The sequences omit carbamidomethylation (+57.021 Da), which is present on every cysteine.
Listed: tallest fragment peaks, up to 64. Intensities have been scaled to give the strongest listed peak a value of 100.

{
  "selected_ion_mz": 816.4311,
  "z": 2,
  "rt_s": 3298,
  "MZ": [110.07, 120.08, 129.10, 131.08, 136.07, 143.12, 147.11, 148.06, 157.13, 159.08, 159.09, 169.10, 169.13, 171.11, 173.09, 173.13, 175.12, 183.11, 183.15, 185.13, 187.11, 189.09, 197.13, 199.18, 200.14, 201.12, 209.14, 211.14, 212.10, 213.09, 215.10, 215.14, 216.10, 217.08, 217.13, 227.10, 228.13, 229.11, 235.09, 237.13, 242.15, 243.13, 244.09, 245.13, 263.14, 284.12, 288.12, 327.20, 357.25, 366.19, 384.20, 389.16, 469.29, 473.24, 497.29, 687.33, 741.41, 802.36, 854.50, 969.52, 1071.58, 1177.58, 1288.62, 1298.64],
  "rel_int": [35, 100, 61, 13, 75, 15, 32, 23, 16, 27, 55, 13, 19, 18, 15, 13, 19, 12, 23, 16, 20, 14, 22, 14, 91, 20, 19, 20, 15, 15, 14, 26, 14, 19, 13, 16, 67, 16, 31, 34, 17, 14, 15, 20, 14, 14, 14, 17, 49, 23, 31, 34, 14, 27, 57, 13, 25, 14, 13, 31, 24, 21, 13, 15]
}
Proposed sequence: NIVQCLDDFGIPLK - probable, 90%
PTMs: only the fixed ones | Calculated monoisotopic mass: 1630.8389 Da | Explained intensity: 28% | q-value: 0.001 | Order not fixed by the main ion series: N1-I2, C5-I11, P12-L13
Peaks accounted for: imm. F at 120.08 | a(2)+ at 200.14 | b(2)+ at 228.13 | y(1)-H2O+ at 129.10 | y(3)+ at 357.25 | y(1)+ at 147.11 | y(10)+ at 1177.58 | b(3)+ at 327.20 | y(11)-NH3+ at 1288.62

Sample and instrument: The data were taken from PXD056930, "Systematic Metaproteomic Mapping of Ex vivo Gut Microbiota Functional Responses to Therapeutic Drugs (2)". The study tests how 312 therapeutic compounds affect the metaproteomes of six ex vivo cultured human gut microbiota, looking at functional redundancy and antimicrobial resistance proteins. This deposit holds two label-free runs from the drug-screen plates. Experimental condition: organism: human gut metagenome; material: feces (ex vivo cultured gut microbiota). Digested with trypsin. Data were collected with HCD fragmentation on Orbitrap Exploris 480.